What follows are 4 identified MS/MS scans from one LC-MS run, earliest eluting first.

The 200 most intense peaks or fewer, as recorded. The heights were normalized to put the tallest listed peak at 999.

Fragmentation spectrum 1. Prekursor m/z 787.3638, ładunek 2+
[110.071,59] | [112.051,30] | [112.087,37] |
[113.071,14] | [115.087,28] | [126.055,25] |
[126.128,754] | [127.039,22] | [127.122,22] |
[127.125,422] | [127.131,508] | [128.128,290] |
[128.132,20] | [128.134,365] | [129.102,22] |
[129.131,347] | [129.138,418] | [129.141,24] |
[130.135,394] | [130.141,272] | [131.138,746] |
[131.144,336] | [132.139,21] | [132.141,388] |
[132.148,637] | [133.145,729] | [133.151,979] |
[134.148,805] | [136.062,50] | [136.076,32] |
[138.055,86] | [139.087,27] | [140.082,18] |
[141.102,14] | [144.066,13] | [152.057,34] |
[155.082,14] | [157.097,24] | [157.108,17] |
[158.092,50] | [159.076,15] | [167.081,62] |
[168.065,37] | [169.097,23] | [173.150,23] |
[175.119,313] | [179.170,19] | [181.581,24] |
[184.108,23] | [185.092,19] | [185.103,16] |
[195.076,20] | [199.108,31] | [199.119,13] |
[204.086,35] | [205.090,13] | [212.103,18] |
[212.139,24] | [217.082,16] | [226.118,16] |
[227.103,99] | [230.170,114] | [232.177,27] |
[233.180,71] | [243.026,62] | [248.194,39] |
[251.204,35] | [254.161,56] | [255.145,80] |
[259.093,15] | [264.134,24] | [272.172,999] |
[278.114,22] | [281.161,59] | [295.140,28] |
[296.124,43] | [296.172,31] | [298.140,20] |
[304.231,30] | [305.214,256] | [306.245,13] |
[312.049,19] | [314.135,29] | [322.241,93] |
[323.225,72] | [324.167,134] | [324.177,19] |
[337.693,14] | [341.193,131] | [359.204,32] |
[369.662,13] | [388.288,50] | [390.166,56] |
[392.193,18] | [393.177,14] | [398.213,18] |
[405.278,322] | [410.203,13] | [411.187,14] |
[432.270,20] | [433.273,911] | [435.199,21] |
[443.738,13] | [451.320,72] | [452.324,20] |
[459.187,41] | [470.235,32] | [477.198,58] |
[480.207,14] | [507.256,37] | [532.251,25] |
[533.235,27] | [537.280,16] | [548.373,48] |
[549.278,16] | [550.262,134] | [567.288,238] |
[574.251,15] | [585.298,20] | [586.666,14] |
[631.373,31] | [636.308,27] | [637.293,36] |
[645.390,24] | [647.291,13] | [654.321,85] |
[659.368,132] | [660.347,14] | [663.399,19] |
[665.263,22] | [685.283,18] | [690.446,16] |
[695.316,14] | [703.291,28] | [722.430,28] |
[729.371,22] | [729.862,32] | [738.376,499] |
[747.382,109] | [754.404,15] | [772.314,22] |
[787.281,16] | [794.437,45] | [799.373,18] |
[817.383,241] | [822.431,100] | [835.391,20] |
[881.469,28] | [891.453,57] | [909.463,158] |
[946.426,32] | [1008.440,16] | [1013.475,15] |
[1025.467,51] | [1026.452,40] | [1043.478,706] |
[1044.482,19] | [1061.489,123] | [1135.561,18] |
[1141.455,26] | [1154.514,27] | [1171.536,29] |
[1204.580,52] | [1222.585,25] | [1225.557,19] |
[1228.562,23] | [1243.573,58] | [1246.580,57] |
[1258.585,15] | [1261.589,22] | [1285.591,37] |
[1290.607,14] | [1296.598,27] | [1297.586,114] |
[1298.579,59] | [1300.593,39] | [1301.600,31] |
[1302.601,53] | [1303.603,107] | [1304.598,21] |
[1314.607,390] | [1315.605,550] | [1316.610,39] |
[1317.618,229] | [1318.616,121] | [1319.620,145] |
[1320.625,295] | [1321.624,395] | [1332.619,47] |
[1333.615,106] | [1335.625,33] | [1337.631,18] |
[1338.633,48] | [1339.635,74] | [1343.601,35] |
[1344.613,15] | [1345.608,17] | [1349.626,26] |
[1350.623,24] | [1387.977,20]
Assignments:
175.12	y1
272.17	y2
665.26	y5
1141.46	y9
433.27	b1
659.37	b3
822.43	b4
909.46	b5
1135.56	b7
157.11	y1-H2O
158.09	y1-NH3
254.16	y2-H2O
255.15	y2-NH3
341.19	y3-H3PO4
470.24	y4-H3PO4
567.29	y5-H3PO4
654.32	y6-H3PO4
817.38	y7-H3PO4
946.43	y8-H3PO4
1043.48	y9-H3PO4
891.45	b5-H2O
1204.58	b8-H3PO4
405.28	a1
631.37	a3
794.44	a4
881.47	a5
738.38	precursor-H3PO4^2
157.10	internal SP-CO
167.08	internal SP-H2O
185.09	internal SP
199.11	internal PE-CO
227.10	internal PE
296.12	internal SPE-H2O
314.14	internal SPE
390.17	internal PEY
477.20	internal PEYS
574.25	internal PEYSP
703.29	internal PEYSPE
112.09	R-NH3 immonium
136.08	Y immonium
305.21	intact tag
126.13	tag reporter
127.12	tag reporter
127.13	tag reporter
127.13	tag reporter
128.13	tag reporter
128.13	tag reporter
128.13	tag reporter
129.13	tag reporter
129.14	tag reporter
129.14	tag reporter
130.14	tag reporter
130.14	tag reporter
131.14	tag reporter
131.14	tag reporter
132.14	tag reporter
132.14	tag reporter
132.15	tag reporter
133.15	tag reporter
133.15	tag reporter
134.15	tag reporter
1044.48	y9-H3PO4 M+1
Putative peptide: (tmtpro)-QPEYSPES(ph)PR, firm, 99%
Bonds covered: 7 of 9
Observed mass: 1572.713 Da

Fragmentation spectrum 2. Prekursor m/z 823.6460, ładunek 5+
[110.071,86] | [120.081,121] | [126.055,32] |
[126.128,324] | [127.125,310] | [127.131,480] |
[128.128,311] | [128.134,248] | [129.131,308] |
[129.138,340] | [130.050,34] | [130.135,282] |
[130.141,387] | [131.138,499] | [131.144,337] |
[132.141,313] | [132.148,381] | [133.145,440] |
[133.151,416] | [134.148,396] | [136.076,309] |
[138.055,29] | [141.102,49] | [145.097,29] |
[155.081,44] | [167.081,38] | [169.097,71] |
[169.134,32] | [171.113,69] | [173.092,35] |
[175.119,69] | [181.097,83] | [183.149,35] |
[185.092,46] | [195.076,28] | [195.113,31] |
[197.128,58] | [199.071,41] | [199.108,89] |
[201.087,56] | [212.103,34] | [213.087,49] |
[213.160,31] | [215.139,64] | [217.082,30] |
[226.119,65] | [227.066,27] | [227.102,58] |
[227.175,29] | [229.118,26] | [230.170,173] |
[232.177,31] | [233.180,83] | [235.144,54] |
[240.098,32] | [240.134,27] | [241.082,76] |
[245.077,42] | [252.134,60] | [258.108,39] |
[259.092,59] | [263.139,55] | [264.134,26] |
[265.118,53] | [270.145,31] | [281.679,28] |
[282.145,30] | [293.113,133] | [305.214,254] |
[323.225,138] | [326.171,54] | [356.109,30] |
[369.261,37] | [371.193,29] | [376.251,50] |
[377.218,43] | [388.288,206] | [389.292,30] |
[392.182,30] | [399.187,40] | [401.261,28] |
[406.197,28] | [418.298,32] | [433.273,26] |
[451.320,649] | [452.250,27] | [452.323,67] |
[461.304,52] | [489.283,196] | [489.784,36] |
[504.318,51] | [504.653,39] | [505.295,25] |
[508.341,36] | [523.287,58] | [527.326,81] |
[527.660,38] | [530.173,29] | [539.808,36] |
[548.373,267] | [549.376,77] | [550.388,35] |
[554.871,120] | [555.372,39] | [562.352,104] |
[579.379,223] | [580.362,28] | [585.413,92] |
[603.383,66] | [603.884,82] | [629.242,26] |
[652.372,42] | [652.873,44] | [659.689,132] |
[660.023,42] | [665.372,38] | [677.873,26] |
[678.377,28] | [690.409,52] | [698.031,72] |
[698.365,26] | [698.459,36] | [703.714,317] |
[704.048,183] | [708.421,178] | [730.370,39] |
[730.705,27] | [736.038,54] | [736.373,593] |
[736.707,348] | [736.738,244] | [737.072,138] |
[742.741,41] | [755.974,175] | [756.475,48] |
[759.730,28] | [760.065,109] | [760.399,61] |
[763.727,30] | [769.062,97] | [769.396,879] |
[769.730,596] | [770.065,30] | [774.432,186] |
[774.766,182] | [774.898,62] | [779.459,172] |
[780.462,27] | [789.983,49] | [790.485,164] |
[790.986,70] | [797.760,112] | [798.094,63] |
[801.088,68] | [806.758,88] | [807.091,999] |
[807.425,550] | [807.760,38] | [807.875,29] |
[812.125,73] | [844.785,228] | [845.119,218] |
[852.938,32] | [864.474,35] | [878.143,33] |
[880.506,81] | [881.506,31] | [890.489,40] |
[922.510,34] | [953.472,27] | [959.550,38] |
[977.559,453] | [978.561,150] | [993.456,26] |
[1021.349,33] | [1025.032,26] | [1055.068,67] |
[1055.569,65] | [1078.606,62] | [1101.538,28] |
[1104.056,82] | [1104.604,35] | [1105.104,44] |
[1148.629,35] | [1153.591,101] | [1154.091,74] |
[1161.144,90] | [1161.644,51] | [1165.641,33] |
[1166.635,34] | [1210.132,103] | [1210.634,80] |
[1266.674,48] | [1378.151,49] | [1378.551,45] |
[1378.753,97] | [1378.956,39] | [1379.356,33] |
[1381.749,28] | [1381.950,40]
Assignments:
451.32	y1
579.38	y2
708.42	y3
779.46	y4
880.51	y5
977.56	y6
489.28	y6^2
1078.61	y7
539.81	y7^2
369.26	b1^2
585.41	b2^2
698.46	b4^2
755.97	b5^2
504.32	b5^3
659.69	b9^3
698.03	b10^3
1104.06	b11^2
736.37	b11^3
1153.59	b12^2
769.40	b12^3
1210.13	b13^2
807.09	b13^3
1266.67	b14^2
844.79	b14^3
562.35	y2-NH3
281.68	y2-NH3^2
690.41	y3-H2O
959.55	y6-H2O
790.49	b6-H3PO4^2
922.51	b8-H2O^2
1055.07	b11-H3PO4^2
1104.60	b12-H3PO4^2
1161.14	b13-H3PO4^2
145.10	internal TA-CO
155.08	internal TA-H2O
167.08	internal PS-H2O
171.11	internal TP-CO
173.09	internal TA
181.10	internal TP-H2O
185.09	internal PS
197.13	internal LT-H2O
199.11	internal TP
201.09	internal AE
213.16	internal VL
215.14	internal LT
217.08	internal ED-CO
227.07	internal ED-H2O
227.10	internal PE
227.18	internal LI
235.14	internal VY-CO
240.10	internal EQ-H2O
245.08	internal ED
252.13	internal PTA-H2O
258.11	internal EQ
263.14	internal VY
265.12	internal YE-CO
270.15	internal PTA
293.11	internal YE
371.19	internal TPTA
392.18	internal VYE
399.19	internal PTAE
406.20	internal YEL
530.17	internal PSDDD
629.24	internal PSDDDV
774.43	internal K(tmtpro)PED
136.08	Y immonium
305.21	intact tag
126.13	tag reporter
127.13	tag reporter
127.13	tag reporter
128.13	tag reporter
128.13	tag reporter
129.13	tag reporter
129.14	tag reporter
130.14	tag reporter
130.14	tag reporter
131.14	tag reporter
131.14	tag reporter
132.14	tag reporter
132.15	tag reporter
133.15	tag reporter
133.15	tag reporter
134.15	tag reporter
452.32	y1 M+1
489.78	y6^2 M+1
504.65	b5^3 M+1
660.02	b9^3 M+1
698.37	b10^3 M+1
736.71	b11^3 M+1
756.48	b5^2 M+1
769.73	b12^3 M+1
770.07	b12^3 M+2
780.46	y4 M+1
790.99	b6-H3PO4^2 M+1
807.43	b13^3 M+1
807.76	b13^3 M+2
845.12	b14^3 M+1
881.51	y5 M+1
978.56	y6 M+1
1055.57	b11-H3PO4^2 M+1
1105.10	b12-H3PO4^2 M+1
1154.09	b12^2 M+1
1161.64	b13-H3PO4^2 M+1
1210.63	b13^2 M+1
Putative peptide: (tmtpro)-K(tmtpro)K(tmtpro)PEDS(ph)PSDDDVLIVYELTPTAEQK(tmtpro), firm, 98%
Bonds covered: 17 of 24
Observed mass: 4113.194 Da

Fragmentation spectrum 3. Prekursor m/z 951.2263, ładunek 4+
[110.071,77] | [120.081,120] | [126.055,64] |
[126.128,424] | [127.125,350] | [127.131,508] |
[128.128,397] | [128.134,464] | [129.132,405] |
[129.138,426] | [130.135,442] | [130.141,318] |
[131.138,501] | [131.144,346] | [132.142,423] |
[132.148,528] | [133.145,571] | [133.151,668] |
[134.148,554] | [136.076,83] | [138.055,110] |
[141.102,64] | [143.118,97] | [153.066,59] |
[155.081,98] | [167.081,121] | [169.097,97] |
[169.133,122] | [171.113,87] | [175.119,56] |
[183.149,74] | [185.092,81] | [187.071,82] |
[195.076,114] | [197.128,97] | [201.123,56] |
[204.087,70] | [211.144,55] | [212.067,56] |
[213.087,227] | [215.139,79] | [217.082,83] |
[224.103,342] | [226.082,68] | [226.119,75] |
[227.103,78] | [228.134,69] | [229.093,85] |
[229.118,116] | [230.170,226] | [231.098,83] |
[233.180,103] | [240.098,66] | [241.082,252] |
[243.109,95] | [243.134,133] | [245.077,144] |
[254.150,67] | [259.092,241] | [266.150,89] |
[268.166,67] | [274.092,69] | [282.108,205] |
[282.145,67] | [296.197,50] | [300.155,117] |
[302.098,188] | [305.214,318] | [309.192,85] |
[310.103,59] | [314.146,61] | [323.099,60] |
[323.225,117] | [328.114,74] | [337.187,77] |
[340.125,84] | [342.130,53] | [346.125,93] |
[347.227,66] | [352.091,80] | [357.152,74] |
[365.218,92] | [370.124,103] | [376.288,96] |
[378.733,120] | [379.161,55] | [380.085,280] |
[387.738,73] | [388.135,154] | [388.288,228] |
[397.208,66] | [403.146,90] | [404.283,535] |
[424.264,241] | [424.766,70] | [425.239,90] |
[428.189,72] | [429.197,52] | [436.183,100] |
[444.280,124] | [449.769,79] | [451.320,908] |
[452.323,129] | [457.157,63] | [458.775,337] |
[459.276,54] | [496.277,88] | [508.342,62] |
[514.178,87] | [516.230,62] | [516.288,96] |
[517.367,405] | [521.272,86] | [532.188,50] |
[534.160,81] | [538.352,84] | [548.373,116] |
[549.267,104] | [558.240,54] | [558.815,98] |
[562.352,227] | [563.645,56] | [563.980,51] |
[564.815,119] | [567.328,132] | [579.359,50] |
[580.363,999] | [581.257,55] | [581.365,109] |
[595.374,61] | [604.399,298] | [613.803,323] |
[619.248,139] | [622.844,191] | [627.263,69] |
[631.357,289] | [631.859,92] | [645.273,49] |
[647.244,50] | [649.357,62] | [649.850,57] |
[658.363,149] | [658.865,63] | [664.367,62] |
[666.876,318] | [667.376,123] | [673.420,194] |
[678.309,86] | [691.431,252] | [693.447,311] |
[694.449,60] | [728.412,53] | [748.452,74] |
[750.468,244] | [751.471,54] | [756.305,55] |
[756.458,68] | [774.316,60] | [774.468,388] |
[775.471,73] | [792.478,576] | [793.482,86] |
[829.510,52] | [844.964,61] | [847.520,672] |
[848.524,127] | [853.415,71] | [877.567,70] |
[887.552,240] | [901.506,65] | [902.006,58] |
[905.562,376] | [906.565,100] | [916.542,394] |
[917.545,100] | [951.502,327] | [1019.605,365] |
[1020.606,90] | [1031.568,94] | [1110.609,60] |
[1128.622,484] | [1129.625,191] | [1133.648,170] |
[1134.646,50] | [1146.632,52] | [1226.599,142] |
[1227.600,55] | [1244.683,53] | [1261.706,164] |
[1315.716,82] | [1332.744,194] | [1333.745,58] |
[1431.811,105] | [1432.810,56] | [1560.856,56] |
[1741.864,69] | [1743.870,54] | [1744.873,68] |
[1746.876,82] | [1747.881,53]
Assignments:
451.32	y1
580.36	y2
693.45	y3
347.23	y3^2
750.47	y4
847.52	y5
424.26	y5^2
1226.60	y8
613.80	y8^2
404.28	b1
517.37	b2
604.40	b3
691.43	b4
792.48	b5
905.56	b6
1019.61	b7
1133.65	b8
1261.71	b9
1332.74	b10
1431.81	b11
1560.86	b12
562.35	y2-H2O
829.51	y5-H2O
916.54	y6-H3PO4
458.78	y6-H3PO4^2
1031.57	y7-H3PO4
516.29	y7-H3PO4^2
1128.62	y8-H3PO4
564.82	y8-H3PO4^2
673.42	b4-H2O
774.47	b5-H2O
887.55	b6-H2O
1244.68	b9-NH3
1315.72	b10-NH3
376.29	a1
877.57	a6
143.12	internal AV-CO
155.08	internal PG
171.11	internal AV
183.15	internal IP-CO
185.09	internal PD-CO
187.07	internal EG
197.13	internal TI-H2O
201.12	internal LS
211.14	internal IP
213.09	internal PD
215.14	internal TI
217.08	internal TD
228.13	internal IN
229.09	internal NN
229.12	internal VE
231.10	internal ET
241.08	internal EE-H2O
243.11	internal NQ
243.13	internal IE
245.08	internal DE
259.09	internal EE
268.17	internal PGI
282.15	internal AVE-H2O
300.16	internal AVE
302.10	internal DEG
314.15	internal NQA
328.11	internal ETD-H2O
346.13	internal ETD
357.15	internal NNQ
370.12	internal EEE-H2O
380.09	internal PDS(ph)
388.14	internal EEE
397.21	internal PGIE
403.15	internal TDEG
428.19	internal NNQA
429.20	internal EGIE
534.16	internal PDS(ph)PG
647.24	internal PDS(ph)PGI
305.21	intact tag
126.13	tag reporter
127.13	tag reporter
127.13	tag reporter
128.13	tag reporter
128.13	tag reporter
129.13	tag reporter
129.14	tag reporter
130.14	tag reporter
130.14	tag reporter
131.14	tag reporter
131.14	tag reporter
132.14	tag reporter
132.15	tag reporter
133.15	tag reporter
133.15	tag reporter
134.15	tag reporter
424.77	y5^2 M+1
452.32	y1 M+1
459.28	y6-H3PO4^2 M+1
581.37	y2 M+1
694.45	y3 M+1
751.47	y4 M+1
775.47	b5-H2O M+1
793.48	b5 M+1
848.52	y5 M+1
906.57	b6 M+1
917.55	y6-H3PO4 M+1
1020.61	b7 M+1
1129.63	y8-H3PO4 M+1
1134.65	b8 M+1
1227.60	y8 M+1
1333.75	b10 M+1
1432.81	b11 M+1
Putative peptide: (tmtpro)-VLSSTINNQAVETDEGIEEEIPDS(ph)PGIEK(tmtpro), firm, 99%
Bonds covered: 18 of 28
Observed mass: 3800.876 Da

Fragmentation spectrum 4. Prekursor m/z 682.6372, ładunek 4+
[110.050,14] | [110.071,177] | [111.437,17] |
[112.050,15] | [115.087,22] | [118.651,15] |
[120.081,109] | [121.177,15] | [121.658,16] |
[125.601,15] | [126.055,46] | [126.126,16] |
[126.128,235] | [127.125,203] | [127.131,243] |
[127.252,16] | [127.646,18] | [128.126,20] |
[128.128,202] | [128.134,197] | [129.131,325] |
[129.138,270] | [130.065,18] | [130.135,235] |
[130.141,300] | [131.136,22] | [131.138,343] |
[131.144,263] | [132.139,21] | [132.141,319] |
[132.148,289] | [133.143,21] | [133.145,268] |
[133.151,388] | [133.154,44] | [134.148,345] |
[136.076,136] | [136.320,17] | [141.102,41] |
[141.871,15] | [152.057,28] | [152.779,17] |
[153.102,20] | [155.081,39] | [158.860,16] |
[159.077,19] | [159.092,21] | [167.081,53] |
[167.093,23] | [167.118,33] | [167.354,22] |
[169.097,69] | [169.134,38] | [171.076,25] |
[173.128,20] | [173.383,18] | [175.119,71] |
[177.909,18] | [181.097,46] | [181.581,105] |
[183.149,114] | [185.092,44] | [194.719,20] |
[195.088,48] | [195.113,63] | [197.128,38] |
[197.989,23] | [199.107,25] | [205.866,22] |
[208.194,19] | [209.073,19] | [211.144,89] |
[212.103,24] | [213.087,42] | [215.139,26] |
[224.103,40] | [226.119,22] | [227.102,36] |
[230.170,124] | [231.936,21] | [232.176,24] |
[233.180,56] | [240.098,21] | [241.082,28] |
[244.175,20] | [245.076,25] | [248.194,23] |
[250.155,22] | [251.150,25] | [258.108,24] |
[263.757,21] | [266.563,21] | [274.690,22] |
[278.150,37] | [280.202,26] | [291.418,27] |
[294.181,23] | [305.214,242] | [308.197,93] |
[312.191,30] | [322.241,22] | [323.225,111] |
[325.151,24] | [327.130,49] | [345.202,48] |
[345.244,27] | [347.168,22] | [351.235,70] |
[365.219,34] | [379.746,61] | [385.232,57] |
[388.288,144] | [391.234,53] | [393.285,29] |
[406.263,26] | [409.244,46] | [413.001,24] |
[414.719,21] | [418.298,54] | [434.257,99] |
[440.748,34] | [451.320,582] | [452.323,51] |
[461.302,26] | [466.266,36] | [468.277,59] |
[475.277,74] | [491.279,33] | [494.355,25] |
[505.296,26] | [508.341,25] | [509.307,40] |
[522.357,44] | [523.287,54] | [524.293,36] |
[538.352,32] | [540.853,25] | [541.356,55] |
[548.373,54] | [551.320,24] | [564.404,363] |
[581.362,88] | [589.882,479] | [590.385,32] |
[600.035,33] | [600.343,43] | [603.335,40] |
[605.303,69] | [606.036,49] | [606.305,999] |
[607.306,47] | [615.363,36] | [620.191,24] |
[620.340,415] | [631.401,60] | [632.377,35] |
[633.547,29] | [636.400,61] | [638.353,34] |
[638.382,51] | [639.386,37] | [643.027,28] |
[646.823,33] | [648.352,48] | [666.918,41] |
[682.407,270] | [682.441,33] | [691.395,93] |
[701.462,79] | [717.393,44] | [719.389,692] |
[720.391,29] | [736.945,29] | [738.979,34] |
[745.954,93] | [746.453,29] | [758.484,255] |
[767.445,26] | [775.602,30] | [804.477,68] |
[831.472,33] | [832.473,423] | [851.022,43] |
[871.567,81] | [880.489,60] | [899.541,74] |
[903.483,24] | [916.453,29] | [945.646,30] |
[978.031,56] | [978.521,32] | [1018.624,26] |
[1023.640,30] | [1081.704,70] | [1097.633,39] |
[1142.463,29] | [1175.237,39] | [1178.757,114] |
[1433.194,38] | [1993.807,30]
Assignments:
451.32	y1
564.40	y2
701.46	y3
351.24	y3^2
758.48	y4
379.75	y4^2
871.57	y5
1081.70	y7
541.36	y7^2
1178.76	y8
589.88	y8^2
600.34	y14^3
434.26	b1
491.28	b2
606.31	b3
719.39	b4
832.47	b5
631.40	y9-H3PO4^2
666.92	y10-H3PO4^2
745.95	y12-H3PO4^2
851.02	y14-H3PO4^2
899.54	y15-H3PO4^2
406.26	a1
691.40	a4
804.48	a5
159.08	internal TG
167.09	internal GH-CO
167.12	internal PP-CO
183.15	internal IP-CO
195.09	internal GH
195.11	internal PP
197.13	internal LT-H2O
211.14	internal IP
215.14	internal LT
251.15	internal HL
294.18	internal PLT-H2O
308.20	internal IPP
312.19	internal PLT
409.24	internal PPLT
466.27	internal PPLTG
615.36	internal PPLIGH
110.07	H immonium
305.21	intact tag
126.13	tag reporter
126.13	tag reporter
127.13	tag reporter
127.13	tag reporter
128.13	tag reporter
128.13	tag reporter
128.13	tag reporter
129.13	tag reporter
129.14	tag reporter
130.14	tag reporter
130.14	tag reporter
131.14	tag reporter
131.14	tag reporter
131.14	tag reporter
132.14	tag reporter
132.14	tag reporter
132.15	tag reporter
133.14	tag reporter
133.15	tag reporter
133.15	tag reporter
133.15	tag reporter
134.15	tag reporter
452.32	y1 M+1
590.39	y8^2 M+1
607.31	b3 M+1
720.39	b4 M+1
746.45	y12-H3PO4^2 M+1
Putative peptide: (tmtpro)-EGDIIPPLTGAT(ph)PPLIGHLK(tmtpro), firm, 98%
Bonds covered: 13 of 19
Observed mass: 2726.520 Da

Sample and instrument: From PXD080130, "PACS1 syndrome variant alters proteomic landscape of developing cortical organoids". The sample was taken from Homo sapiens. Organoids were sonicated and digested with trypsin on S-Traps, then labelled in five TMTpro 16-plexes with a pooled reference channel. Peptides were split for high-pH reverse-phase fractionation (8 fractions) and Fe-NTA phosphopeptide enrichment (5 fractions), then analysed on an Orbitrap Fusion Lumos. The protease used was trypsin. MS/MS on Orbitrap Fusion Lumos, fragmentation by HCD.